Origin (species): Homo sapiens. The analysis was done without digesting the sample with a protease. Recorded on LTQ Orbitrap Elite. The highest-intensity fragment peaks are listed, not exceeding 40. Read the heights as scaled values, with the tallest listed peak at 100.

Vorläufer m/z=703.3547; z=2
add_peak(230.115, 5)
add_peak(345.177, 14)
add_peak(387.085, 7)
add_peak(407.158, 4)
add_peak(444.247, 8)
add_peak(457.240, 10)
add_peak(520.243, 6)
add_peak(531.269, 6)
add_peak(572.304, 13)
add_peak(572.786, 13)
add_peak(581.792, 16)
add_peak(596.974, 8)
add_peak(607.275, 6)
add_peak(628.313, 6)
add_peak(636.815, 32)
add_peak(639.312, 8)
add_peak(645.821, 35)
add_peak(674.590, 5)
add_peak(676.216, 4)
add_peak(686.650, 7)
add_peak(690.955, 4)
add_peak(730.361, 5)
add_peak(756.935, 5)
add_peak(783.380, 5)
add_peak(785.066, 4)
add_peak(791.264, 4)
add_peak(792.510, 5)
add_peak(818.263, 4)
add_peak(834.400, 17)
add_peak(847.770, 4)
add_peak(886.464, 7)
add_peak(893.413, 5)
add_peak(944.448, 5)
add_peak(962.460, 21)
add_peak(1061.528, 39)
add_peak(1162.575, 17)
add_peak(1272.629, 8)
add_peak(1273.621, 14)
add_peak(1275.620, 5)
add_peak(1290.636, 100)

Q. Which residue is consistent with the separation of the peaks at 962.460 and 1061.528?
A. gap=99.068; residue=valine (V); residue mass=99.068

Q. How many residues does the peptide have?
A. The peptide has 13 residues.

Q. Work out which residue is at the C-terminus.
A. Proline, i.e. P.

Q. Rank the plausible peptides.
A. DFGSLSNLQVTQP [99%]

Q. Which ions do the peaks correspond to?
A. internal TQ = 230.12, y3 = 345.18, b4 = 407.16, y4 = 444.25, internal QVTQ = 457.24, b5 = 520.24, y5 = 572.30, b6 = 607.28, b8 = 834.40, y8 = 886.46, b9-H2O = 944.45, b9 = 962.46, b10 = 1061.53, b11 = 1162.58, b12-H2O = 1272.63, b12 = 1290.64

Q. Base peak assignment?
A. The peak at m/z 1290.636 is the ion b12, which here means the first 12 residues (DFGSLSNLQVTQ), charge 1+.

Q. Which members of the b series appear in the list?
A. b4, b5, b6, b8, b9, b10, b11 and b12.

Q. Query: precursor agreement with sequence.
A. The theoretical m/z is 703.3515, which gives an error of +4.5 ppm.